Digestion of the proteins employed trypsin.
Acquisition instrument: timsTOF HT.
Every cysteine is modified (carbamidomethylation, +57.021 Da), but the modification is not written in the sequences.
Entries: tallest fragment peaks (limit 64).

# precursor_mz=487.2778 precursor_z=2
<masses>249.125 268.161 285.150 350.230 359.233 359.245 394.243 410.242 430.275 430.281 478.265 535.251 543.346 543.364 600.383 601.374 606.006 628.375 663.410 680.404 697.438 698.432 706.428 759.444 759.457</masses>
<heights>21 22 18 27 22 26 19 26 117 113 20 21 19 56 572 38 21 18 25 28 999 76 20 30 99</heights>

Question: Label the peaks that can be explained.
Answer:
249.13  a2
359.25  y3
410.24  internal PGLAA
430.28  y4
478.27  p-H2O²⁺
543.36  y5
600.38  y6
680.40  y7-NH3
697.44  y7

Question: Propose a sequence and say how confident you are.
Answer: EFPGLAALR (high)

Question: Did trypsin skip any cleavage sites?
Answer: Missed cleavages: none.

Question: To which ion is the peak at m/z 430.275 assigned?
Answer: The annotation at m/z 430.275 is y4, which stands for the last 4 residues (AALR), charge 1+.